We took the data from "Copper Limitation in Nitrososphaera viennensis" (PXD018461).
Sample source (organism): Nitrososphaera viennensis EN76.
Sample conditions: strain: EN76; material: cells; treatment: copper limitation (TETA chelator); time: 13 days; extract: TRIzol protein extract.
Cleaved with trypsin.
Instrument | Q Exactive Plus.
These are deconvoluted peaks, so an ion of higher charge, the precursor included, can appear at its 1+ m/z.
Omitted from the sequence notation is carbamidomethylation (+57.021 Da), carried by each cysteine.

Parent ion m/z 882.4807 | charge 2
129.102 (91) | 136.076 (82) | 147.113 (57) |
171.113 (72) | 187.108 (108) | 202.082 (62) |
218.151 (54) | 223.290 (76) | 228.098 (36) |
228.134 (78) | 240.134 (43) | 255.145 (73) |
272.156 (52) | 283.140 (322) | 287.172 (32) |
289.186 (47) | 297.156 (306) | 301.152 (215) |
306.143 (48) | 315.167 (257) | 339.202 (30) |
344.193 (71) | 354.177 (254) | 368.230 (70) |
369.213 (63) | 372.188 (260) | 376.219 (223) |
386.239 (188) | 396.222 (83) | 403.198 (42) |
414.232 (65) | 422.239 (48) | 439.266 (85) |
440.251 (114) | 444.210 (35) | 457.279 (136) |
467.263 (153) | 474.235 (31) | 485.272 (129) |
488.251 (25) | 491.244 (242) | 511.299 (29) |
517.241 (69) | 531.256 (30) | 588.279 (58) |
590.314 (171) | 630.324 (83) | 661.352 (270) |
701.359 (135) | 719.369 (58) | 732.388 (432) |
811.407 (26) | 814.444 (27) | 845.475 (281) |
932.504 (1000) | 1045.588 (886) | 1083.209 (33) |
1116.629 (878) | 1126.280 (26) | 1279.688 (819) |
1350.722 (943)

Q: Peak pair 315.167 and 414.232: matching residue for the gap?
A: Gap of 99.065 observed, consistent with residue mass 99.068 for valine (V).

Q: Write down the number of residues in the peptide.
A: Number of residues: 19.

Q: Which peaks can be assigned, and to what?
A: y1 +K 147.113, y2 +A 218.151, y3 +A 289.186, y4 +S 376.219, y5 +D 491.244, y6 +V 590.314, y7 +A 661.352, y8 +A 732.388, y9 +I 845.475, y10 +S 932.504, y11 +L 1045.588, y12 +A 1116.629, y13 +Y 1279.688, y14 +A 1350.722, b2 +IG 171.113, b3 +G 228.134, b4 +S 315.167, b5 +V 414.232, b6 +A 485.272, b8 +YA 719.369, y1-H2O 129.102, y3-NH3 272.156, b4-H2O 297.156, b5-H2O 396.222, b6-H2O 467.263, b7-H2O 630.324, b8-H2O 701.359, b9-H2O 814.444, a4 287.172, a5 386.239, a6 457.279, int(SV) 187.108, int(GGS) 202.082, int(GGSV) 301.152, int(AYA) 306.143, imm. Y 136.076

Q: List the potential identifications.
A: IGGSVAYALSIAAVDSAAK [0.99]